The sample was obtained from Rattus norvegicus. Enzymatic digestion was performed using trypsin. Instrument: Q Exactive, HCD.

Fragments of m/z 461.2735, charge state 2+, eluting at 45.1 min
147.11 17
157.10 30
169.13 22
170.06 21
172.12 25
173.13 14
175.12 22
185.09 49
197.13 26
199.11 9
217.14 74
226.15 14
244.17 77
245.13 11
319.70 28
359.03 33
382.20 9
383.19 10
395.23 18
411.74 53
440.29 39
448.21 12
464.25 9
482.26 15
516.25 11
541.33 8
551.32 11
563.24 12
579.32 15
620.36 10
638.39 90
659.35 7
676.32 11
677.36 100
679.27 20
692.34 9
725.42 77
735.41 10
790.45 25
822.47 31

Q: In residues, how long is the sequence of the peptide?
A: It has 9 residues.

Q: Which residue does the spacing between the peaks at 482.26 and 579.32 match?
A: Subtraction gives 97.06, which matches the residue mass of proline (P) (97.05).

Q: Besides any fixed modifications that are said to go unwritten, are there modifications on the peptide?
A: None to report.

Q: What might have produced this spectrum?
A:
#1 VPSPTPVPK, 99%

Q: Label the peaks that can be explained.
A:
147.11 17 y1
157.10 30 internal-PS-CO
169.13 22 a2
170.06 21 unknown
172.12 25 unknown
173.13 14 unknown
175.12 22 unknown
185.09 49 internal-PS
197.13 26 b2
199.11 9 internal-PT
217.14 74 unknown
226.15 14 y2-H2O
244.17 77 y2
245.13 11 unknown
319.70 28 y6^2
359.03 33 unknown
382.20 9 unknown
383.19 10 internal-PSPT
395.23 18 internal-PTPV
411.74 53 y8^2
440.29 39 y4
448.21 12 unknown
464.25 9 b5-H2O
482.26 15 b5
516.25 11 unknown
541.33 8 y5
551.32 11 a6
563.24 12 unknown
579.32 15 b6
620.36 10 unknown
638.39 90 y6
659.35 7 unknown
676.32 11 unknown
677.36 100 unknown
679.27 20 unknown
692.34 9 unknown
725.42 77 y7
735.41 10 unknown
790.45 25 unknown
822.47 31 y8

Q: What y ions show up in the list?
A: y1, y2, y4, y5, y6, y7 and y8.